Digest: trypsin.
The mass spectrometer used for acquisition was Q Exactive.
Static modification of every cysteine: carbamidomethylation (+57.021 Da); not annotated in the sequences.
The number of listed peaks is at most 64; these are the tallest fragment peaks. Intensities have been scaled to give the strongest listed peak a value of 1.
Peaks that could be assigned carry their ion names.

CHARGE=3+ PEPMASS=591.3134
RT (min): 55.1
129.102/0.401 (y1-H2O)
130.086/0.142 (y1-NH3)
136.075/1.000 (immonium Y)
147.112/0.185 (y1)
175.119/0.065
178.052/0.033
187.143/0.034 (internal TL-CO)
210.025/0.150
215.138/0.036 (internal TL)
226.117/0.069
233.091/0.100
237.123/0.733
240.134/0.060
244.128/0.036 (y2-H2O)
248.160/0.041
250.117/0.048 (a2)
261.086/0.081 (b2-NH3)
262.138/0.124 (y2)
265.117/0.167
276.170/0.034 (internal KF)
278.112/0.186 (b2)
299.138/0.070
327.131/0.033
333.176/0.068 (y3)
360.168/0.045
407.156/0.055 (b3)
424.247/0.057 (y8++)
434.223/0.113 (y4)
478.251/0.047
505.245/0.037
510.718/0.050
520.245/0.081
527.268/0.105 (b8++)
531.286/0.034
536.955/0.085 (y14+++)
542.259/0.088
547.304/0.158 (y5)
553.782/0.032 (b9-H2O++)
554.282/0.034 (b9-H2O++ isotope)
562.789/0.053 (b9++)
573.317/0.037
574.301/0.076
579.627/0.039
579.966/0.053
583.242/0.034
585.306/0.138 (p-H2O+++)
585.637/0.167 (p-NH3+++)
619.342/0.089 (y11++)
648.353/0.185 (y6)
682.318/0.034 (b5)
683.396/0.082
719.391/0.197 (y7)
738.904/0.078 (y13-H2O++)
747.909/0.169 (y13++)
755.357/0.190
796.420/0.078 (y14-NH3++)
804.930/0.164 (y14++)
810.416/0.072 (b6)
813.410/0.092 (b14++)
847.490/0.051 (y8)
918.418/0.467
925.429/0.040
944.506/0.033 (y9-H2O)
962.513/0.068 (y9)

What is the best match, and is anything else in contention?
YNEKFKDKATLTADK
Posterior probability: 99%